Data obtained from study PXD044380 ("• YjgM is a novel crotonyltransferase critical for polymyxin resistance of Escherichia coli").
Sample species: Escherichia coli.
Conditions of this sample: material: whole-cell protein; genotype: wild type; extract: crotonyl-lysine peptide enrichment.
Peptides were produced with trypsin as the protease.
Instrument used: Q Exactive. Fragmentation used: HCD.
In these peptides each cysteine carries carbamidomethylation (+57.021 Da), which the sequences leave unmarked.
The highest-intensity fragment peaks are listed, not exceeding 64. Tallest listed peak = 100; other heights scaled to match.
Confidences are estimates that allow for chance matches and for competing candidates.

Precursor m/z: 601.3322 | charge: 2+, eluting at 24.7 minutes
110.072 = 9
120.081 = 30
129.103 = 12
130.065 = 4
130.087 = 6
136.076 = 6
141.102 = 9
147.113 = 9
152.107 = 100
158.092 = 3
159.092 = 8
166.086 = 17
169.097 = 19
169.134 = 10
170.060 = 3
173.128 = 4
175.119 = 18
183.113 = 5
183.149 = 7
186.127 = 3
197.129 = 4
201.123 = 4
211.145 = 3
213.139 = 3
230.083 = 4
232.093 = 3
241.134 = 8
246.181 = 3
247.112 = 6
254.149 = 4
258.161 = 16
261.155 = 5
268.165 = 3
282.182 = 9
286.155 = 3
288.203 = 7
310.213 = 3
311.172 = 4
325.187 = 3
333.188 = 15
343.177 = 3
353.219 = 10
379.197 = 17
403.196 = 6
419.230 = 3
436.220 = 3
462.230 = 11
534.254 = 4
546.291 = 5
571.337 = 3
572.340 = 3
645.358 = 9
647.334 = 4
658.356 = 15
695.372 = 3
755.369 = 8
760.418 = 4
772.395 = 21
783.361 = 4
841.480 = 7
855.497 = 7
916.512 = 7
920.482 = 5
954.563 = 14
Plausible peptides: {"WVGVLLSADNK": "probable, 90%"}
Cleavages seen: 7 of 10
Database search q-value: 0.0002
Organism: Escherichia coli
Neutral mass: 1200.650 Da
Order not shown by the fragments: W1-V2, S7-D9
Annotation: 129.103 = y(1)-H2O | 130.087 = y(1)-NH3 | 147.113 = y(1) | 159.092 = immonium W | 258.161 = a(2) | 261.155 = y(2) | 286.155 = b(2) | 343.177 = b(3) | 534.254 = y(5) | 647.334 = y(6) | 760.418 = y(7) | 841.480 = y(8)-H2O | 916.512 = y(9)